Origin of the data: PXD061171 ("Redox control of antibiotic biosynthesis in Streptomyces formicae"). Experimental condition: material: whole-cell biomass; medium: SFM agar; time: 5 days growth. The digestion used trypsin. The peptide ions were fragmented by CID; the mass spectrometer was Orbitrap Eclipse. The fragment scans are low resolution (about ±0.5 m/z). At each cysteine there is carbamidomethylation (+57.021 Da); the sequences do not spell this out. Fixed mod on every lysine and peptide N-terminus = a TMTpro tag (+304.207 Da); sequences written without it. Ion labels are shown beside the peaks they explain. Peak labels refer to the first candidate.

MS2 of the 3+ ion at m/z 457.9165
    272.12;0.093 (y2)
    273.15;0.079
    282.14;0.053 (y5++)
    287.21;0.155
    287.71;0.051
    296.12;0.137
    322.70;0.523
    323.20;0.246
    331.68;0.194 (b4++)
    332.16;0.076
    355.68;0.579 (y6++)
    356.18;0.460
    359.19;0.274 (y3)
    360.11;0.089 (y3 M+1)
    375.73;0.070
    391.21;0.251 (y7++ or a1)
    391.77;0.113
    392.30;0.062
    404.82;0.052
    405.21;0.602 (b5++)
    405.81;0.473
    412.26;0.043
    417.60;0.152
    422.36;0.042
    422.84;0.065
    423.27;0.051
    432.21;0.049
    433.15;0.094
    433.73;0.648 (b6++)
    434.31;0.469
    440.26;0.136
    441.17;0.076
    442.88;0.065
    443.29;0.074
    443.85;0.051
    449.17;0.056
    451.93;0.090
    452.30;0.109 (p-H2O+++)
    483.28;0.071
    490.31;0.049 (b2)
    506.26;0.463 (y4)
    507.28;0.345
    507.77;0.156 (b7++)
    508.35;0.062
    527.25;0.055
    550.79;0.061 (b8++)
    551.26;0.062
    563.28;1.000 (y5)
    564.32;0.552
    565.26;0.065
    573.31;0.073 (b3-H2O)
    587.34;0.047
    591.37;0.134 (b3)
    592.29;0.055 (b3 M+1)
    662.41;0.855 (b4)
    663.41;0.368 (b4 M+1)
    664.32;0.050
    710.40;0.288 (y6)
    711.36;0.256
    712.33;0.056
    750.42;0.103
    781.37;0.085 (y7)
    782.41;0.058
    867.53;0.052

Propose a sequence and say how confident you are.
NATAFGFSPR, very high

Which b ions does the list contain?
b2, b3, b4, b5, b6, b7 and b8.